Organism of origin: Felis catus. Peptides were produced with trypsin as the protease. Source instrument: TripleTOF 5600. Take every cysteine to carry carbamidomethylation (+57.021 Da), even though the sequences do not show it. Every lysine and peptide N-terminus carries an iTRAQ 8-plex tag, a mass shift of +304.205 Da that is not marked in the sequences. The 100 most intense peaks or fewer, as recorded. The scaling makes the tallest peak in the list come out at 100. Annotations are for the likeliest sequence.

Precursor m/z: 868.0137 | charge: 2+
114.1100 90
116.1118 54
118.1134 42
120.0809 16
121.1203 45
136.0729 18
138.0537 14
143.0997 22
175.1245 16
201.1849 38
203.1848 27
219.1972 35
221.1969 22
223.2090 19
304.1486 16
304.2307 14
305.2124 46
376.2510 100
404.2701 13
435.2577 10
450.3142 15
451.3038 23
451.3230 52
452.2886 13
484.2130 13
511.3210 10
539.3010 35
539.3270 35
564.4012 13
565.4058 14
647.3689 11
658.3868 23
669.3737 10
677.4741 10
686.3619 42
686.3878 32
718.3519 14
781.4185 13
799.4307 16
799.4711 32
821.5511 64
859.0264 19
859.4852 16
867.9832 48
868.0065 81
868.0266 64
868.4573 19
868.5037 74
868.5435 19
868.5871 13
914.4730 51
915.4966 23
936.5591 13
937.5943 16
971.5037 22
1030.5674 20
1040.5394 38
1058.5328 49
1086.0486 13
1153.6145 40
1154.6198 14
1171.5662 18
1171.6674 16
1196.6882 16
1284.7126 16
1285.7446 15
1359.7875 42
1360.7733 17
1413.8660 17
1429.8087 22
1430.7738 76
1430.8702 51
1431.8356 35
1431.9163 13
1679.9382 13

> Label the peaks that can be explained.
114.1100 tag reporter, 116.1118 tag reporter, 118.1134 tag reporter, 121.1203 tag reporter, 136.0729 imm(Y), 305.2124 cleaved tag, 376.2510 b1, 451.3230 y1, 511.3210 a2, 564.4012 y2, 658.3868 a3, 677.4741 y3, 686.3878 b3, 799.4711 b4, 821.5511 y5, 859.0264 p-H2O 2+, 936.5591 y6, 971.5037 b6, 1040.5394 b7-H2O, 1058.5328 b7, 1153.6145 b8-H2O, 1154.6198 b8-H2O isotope, 1284.7126 b9, 1359.7875 y9

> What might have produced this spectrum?
AYFLDGSLLK
Chance of being right: 99%

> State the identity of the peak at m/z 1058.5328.
m/z 1058.5328 is labelled b7, which refers to the first 7 residues (AYFLDGS), charge 1+.

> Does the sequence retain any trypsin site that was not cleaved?
No missed sites.